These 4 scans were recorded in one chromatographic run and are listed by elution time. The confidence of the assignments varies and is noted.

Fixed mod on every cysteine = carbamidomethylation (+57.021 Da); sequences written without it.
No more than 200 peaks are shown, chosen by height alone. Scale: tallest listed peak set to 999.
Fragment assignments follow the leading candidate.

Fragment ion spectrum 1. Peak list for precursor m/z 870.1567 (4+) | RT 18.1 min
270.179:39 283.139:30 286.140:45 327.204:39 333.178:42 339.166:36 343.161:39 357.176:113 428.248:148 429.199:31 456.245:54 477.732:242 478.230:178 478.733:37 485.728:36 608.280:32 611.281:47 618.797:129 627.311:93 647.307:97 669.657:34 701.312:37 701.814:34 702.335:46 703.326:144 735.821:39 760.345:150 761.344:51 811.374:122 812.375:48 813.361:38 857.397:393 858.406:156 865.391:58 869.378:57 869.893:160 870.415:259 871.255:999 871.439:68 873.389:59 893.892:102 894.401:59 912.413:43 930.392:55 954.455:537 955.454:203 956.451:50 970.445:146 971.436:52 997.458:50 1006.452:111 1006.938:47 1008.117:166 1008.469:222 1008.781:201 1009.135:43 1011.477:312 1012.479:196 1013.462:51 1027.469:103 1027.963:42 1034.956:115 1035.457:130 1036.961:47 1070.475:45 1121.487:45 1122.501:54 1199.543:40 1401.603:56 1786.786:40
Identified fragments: nothing assigned
Proposed peptides: no reliable match

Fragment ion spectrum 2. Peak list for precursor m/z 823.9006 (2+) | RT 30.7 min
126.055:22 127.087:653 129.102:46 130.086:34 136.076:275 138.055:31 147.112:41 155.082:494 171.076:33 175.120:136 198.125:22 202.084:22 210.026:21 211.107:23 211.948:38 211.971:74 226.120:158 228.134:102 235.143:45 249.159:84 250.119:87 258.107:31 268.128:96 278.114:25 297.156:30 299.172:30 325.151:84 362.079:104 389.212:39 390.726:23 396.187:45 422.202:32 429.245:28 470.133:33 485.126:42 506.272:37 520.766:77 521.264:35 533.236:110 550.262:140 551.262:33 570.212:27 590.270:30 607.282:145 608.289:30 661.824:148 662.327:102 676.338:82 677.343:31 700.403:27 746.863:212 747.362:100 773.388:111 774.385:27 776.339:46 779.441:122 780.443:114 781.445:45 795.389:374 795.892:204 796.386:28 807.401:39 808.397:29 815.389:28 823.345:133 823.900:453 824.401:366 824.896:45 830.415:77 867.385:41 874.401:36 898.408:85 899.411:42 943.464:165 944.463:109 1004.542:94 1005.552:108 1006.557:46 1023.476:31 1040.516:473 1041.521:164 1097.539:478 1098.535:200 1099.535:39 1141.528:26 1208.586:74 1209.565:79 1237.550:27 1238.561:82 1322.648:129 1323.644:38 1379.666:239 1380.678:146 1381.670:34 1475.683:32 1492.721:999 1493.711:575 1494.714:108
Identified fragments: 175.120 is y1 +R; 506.272 is y4 +PSF; 676.338 is y6 +P[Oxidation]G; 773.388 is y7 +P; 830.415 is y8 +G; 943.464 is y9 +P[Oxidation]; 1040.516 is y10 +P; 520.766 is y10++; 1097.539 is y11 +G; 1322.648 is y13 +PQ; 661.824 is y13++; 1379.666 is y14 +G; 1492.721 is y15 +P[Oxidation]; 746.863 is y15++; 795.389 is y16++ +P; 155.082 is b2 +GP; 268.128 is b3 +P[Oxidation]; 325.151 is b4 +G; 422.202 is b5 +P; 550.262 is b6 +Q; 607.282 is b7 +G; 874.401 is b10 +PP[Oxidation]G; 1141.528 is b13 +PP[Oxidation]G; 1023.476 is y10-NH3; 1475.683 is y15-NH3; 250.119 is b3-H2O; 533.236 is b6-NH3; 127.087 is a2; 297.156 is a4; 815.389 is precursor-NH3++; 823.900 is precursor++; 171.076 is int. P[Oxidation]G; 198.125 is int. PQ-CO; 211.107 is int. PP[Oxidation]; 226.120 is int. PQ; 396.187 is int. P[Oxidation]GPQ; 521.264 is y10++ M+1; 551.262 is b6 M+1; 608.289 is b7 M+1; 662.327 is y13++ M+1; 677.343 is y6 M+1; 747.362 is y15++ M+1; 774.385 is y7 M+1; 795.892 is y16++ M+1; 824.401 is precursor++ M+1; 824.896 is precursor++ M+2; 944.463 is y9 M+1; 1041.521 is y10 M+1; 1098.535 is y11 M+1; 1099.535 is y11 M+2; 1323.644 is y13 M+1; 1380.678 is y14 M+1; 1381.670 is y14 M+2
Proposed peptides:
#1 GPP[Oxidation]GPQGPP[Oxidation]GPP[Oxidation]GPSFR (75%)
#2 another sequence or form (25%)

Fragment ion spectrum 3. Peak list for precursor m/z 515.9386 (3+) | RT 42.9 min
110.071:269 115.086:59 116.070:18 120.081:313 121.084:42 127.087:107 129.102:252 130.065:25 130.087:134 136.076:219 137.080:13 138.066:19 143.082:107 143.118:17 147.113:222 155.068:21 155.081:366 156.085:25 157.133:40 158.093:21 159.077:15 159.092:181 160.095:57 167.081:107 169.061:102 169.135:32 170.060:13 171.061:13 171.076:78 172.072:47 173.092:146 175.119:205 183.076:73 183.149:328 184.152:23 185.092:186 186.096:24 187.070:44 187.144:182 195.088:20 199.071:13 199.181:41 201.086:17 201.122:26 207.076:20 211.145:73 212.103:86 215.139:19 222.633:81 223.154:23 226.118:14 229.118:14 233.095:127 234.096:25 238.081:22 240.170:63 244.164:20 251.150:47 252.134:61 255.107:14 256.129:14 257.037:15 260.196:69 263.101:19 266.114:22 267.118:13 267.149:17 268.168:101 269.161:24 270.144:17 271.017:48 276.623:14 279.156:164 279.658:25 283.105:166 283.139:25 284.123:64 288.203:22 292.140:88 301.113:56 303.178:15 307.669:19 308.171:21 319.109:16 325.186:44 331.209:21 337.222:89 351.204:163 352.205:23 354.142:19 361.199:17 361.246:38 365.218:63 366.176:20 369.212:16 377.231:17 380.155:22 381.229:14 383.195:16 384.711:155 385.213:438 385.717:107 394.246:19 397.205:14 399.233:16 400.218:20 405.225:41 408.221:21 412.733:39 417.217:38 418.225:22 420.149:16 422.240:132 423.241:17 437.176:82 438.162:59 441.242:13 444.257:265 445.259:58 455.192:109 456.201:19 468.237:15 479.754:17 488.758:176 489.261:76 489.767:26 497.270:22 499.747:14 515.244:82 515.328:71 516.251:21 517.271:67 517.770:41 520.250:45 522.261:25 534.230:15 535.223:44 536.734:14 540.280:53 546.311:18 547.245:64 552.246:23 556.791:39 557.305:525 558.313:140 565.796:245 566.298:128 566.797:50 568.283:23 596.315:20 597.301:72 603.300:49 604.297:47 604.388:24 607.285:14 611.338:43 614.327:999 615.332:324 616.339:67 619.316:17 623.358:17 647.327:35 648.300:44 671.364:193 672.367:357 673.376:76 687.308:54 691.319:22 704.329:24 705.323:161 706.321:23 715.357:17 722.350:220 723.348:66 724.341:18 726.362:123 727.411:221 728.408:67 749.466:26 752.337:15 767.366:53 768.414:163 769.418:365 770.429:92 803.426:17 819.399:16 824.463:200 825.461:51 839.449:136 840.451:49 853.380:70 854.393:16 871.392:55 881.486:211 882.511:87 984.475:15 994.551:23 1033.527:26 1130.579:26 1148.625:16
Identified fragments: 175.119 is y1 +R; 331.209 is y3 +GV; 444.257 is y4 +P[Oxidation]; 222.633 is y4++; 557.305 is y5 +P[Oxidation]; 279.156 is y5++; 614.327 is y6 +G; 307.669 is y6++; 727.411 is y7 +I; 824.463 is y8 +P; 412.733 is y8++; 881.486 is y9 +G; 441.242 is y9++; 546.311 is y11++ +PL; 623.358 is y13++ +PG; 187.070 is b2 +EG; 301.113 is b3 +N; 455.192 is b5 +PG; 552.246 is b6 +P; 722.350 is b8 +LG; 819.399 is b9 +P; 158.093 is y1-NH3; 540.280 is y5-NH3; 597.301 is y6-NH3; 169.061 is b2-H2O; 283.105 is b3-H2O; 380.155 is b4-H2O; 437.176 is b5-H2O; 438.162 is b5-NH3; 534.230 is b6-H2O; 648.300 is b7-NH3; 705.323 is b8-NH3; 159.077 is a2; 252.134 is int. PGP; 268.168 is int. GPL; 270.144 is int. P[Oxidation]GV; 284.123 is int. GP[Oxidation]P[Oxidation]; 325.186 is int. GPLG; 365.218 is int. PGPL; 366.176 is int. NPGP; 383.195 is int. P[Oxidation]P[Oxidation]GV; 422.240 is int. PGPLG; 279.658 is y5++ M+1; 423.241 is int. PGPLG M+1; 445.259 is y4 M+1; 558.313 is y5 M+1; 615.332 is y6 M+1; 616.339 is y6 M+2; 706.321 is b8-NH3 M+1; 723.348 is b8 M+1; 825.461 is y8 M+1
Proposed peptides:
#1 EGNPGPLGPIGP[Oxidation]P[Oxidation]GVR (75%)
#2 another sequence or form (25%)

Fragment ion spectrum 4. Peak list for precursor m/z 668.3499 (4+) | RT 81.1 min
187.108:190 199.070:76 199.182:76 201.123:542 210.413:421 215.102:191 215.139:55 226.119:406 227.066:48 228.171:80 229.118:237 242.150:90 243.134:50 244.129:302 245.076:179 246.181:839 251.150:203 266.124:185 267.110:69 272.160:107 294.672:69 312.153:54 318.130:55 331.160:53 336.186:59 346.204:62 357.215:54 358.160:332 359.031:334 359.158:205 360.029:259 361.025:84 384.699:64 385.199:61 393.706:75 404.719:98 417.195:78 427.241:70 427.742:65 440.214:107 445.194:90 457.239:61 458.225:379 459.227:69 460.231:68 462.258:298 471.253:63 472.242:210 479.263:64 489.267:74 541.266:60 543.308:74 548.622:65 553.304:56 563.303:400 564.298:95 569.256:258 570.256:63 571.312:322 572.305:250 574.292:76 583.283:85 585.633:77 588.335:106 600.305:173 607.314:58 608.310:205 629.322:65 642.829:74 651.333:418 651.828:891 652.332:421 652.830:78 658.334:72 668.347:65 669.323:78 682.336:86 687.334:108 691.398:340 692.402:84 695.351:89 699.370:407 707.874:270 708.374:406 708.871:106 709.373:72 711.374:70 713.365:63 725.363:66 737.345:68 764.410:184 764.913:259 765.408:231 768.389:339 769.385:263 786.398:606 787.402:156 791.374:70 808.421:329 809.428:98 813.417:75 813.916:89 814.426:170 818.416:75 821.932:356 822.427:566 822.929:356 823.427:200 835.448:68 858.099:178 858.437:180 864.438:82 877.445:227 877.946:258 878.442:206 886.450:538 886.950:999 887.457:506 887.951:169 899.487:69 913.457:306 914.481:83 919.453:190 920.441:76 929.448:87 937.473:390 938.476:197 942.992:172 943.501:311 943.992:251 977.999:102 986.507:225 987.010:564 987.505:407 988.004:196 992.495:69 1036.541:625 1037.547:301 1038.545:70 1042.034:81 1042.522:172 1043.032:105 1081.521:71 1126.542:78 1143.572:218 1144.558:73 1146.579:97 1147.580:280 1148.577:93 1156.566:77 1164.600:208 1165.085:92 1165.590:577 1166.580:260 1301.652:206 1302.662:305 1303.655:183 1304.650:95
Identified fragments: 246.181 is y2 +VK; 462.258 is y4 +SE; 563.303 is y5 +T; 691.398 is y6 +K; 346.204 is y6++; 215.102 is b2 +VD; 458.225 is b4 +KD; 571.312 is b5 +L; 699.370 is b6 +Q; 786.398 is b7 +S; 393.706 is b7++; 899.487 is b8 +L; 1143.572 is b10 +ED; 1147.580 is b20++; 228.171 is y2-H2O; 357.215 is y3-H2O; 440.214 is b4-H2O; 553.304 is b5-H2O; 682.336 is b6-NH3; 768.389 is b7-H2O; 384.699 is b7-H2O++; 1126.542 is b10-NH3; 187.108 is a2; 318.130 is int. TSE; 358.160 is int. LED; 359.158 is int. DKD; 445.194 is int. SLED; 472.242 is int. DKDL; 479.263 is int. DILH; 385.199 is b7-H2O++ M+1; 459.227 is b4 M+1; 692.402 is y6 M+1; 787.402 is b7 M+1
Proposed peptides:
#1 VDKDLQSLEDILHQVEN[Deamidated]KTSEVK via the M+2 peak (45%)
#2 VDKDLQSLEDILHQ[Deamidated]VENKTSEVK via the M+2 peak (35%)
#3 VDKDLQSLEDILHQVENKTSEVK via the M+3 peak (10%)
Protein's organism: Homo sapiens

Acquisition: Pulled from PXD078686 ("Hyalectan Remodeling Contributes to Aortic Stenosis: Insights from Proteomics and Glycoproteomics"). This one is from Homo sapiens. Human aortic valve leaflets from heart transplant donors (controls) and from patients with calcific aortic valve disease, the latter split into noncalcified and calcified regions, were profiled by extracellular matrix proteomics to study hyalectan remodelling. This dataset holds the guanidine hydrochloride (core matrisome) extracts. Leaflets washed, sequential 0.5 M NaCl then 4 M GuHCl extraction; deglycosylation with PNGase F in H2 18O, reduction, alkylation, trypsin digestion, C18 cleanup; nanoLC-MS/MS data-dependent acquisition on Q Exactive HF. Sample details: material: aortic valve leaflet; extract: 4 M guanidine hydrochloride extract (core matrisome), deglycosylated. The proteins underwent trypsin digestion. The measurements used Q Exactive HF as the mass spectrometer and HCD for fragmentation.